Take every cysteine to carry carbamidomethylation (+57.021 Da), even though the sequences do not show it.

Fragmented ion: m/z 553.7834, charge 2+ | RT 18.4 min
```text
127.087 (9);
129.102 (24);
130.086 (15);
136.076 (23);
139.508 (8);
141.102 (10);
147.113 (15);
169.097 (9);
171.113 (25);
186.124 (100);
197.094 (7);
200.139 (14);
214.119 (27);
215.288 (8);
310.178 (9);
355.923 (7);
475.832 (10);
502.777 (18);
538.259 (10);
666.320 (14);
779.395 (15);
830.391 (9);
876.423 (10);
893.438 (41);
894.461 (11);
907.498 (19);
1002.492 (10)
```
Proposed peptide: NVNIQNNYK - secure
Precursor error: +0.6 ppm | Intensity explained: 65% | Backbone bonds with an ion: 6 of 8 | Observed mass: 1105.552 Da | Order not shown by the fragments: N1-V2
Annotated peaks:
m/z 129.102: y1-H2O
m/z 130.086: y1-NH3
m/z 136.076: Y immonium
m/z 147.113: y1
m/z 186.124: a2
m/z 197.094: b2-NH3
m/z 214.119: b2
m/z 310.178: y2
m/z 538.259: y4
m/z 666.320: y5
m/z 779.395: y6
m/z 876.423: y7-NH3
m/z 893.438: y7

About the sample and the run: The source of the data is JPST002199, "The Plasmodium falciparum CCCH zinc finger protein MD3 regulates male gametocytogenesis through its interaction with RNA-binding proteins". Sample details: organism: Plasmodium falciparum. Protease for the digest: trypsin. The fragments were produced by HCD.